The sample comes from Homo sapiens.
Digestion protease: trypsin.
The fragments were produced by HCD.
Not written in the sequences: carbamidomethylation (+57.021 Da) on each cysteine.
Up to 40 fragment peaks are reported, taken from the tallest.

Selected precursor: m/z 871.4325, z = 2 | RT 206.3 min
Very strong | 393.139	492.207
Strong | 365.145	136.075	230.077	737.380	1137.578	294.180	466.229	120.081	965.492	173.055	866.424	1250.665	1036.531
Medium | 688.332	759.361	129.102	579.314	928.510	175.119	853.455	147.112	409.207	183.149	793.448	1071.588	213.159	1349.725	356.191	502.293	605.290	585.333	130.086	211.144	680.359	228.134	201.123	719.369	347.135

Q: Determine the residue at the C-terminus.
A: K (lysine).

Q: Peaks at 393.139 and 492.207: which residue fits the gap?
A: The two peaks differ by 99.068; this matches valine (V), residue mass 99.068.

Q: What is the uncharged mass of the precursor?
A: First m/z − 1.00728, then × 2: 1740.850 Da.

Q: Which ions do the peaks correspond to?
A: 147.112 y1; 294.180 y2; 409.207 y3; 466.229 y4; 579.314 y5; 680.359 y6; 737.380 y7; 866.424 y8; 965.492 y9; 1036.531 y10; 1137.578 y11; 1250.665 y12; 1349.725 y13; 173.055 b1; 230.077 b2; 393.139 b3; 492.207 b4; 605.290 b5; 129.102 y1-18; 130.086 y1-17; 719.369 y7-18; 688.332 b6-18; 759.361 b7-18; 365.145 a3; 213.159 int VL; 120.081 Imm-F; 136.075 Imm-Y

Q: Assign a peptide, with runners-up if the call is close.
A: [Carbamyl]-EGYVLTAVEGTIGDFK
Certainty: 0.99

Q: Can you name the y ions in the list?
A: y1, y2, y3, y4, y5, y6, y7, y8, y9, y10, y11, y12 and y13.